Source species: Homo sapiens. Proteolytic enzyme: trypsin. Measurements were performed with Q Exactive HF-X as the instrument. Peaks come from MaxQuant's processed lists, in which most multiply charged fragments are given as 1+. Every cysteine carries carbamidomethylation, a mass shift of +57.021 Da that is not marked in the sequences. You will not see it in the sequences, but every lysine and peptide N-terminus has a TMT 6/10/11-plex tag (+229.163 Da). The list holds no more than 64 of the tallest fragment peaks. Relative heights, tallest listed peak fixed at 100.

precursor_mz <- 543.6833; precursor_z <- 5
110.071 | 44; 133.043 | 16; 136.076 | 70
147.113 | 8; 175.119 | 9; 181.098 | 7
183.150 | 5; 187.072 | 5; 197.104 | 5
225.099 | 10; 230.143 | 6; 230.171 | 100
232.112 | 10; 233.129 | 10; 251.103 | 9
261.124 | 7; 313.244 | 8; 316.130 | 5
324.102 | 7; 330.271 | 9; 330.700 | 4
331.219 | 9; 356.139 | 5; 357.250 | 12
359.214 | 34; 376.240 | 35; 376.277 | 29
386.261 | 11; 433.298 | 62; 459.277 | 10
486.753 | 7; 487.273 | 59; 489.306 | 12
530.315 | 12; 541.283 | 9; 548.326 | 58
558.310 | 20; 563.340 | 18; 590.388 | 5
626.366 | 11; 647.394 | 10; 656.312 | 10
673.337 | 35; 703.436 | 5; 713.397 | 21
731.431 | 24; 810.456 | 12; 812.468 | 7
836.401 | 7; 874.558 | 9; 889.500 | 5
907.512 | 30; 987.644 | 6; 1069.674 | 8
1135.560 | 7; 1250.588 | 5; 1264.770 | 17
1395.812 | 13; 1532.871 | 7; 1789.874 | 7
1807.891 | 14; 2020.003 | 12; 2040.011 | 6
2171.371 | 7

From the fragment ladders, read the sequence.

Precursor (5+) at m/z 543.6833: neutral mass 2713.380 Da.

From a start of water plus a proton (19.018), the y ions read from the C-terminal end:
y1 376.277: +357.259 = K(+229.16)
y2 433.298: +57.021 = G
y3 548.326: +115.028 = D
y4 647.394: +99.068 = V
y5 810.456: +163.062 = Y
y6 907.512: +97.056 = P
y7 1264.770: +357.258 = K(+229.16)
y8 1395.812: +131.042 = M
y9 1532.871: +137.059 = H
The gap from the last y ion to the whole peptide (MH+) is 1181.52, which corresponds to residues not identified by this step

With a proton (1.007) as the starting point, the b ladder from the N-terminus reads:
b1 359.214: +358.207 = E with the terminal +229.16
b2 487.273: +128.059 = Q
b3 558.310: +71.037 = A
b4 673.337: +115.027 = D
b5 836.401: +163.064 = Y
b? 1807.891: +971.490 = residues not identified by this step

b 836.401 plus y 1532.871 differs from the neutral mass plus two protons by 346.12 = a gap, perhaps C(+57.02) + W

Result: EQADY<gap 346.12>HMKPYVDGK, incomplete where a mass is shown.

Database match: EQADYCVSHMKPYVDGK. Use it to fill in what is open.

C(cam)VS accounts for the 346.12 gap (calc. 346.131).
Whole peptide: calculated 2713.381 Da, measured 2713.380.

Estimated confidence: very strong, 99%
Ion assignments: 376.277 [y1], 433.298 [y2], 548.326 [y3], 647.394 [y4], 810.456 [y5], 907.512 [y6], 1264.770 [y7], 1395.812 [y8], 1532.871 [y9], 359.214 [b1], 487.273 [b2], 558.310 [b3], 673.337 [b4], 836.401 [b5], 1807.891 [b11], 889.500 [y6-H2O], 541.283 [b3-NH3], 656.312 [b4-NH3], 1789.874 [b11-H2O], 331.219 [a1], 459.277 [a2], 530.315 [a3], 187.072 [int(AD)], 197.104 [int(SH-CO)], 225.099 [int(SH)], 233.129 [int(PY-CO)], 261.124 [int(PY)], 324.102 [int(YC)], 356.139 [int(SHM)], 489.306 [int(MK)], 626.366 [int(HMK)], 713.397 [int(SHMK)], 110.071 [immonium H], 133.043 [immonium C(cam)], 136.076 [immonium Y], 230.171 [whole tag]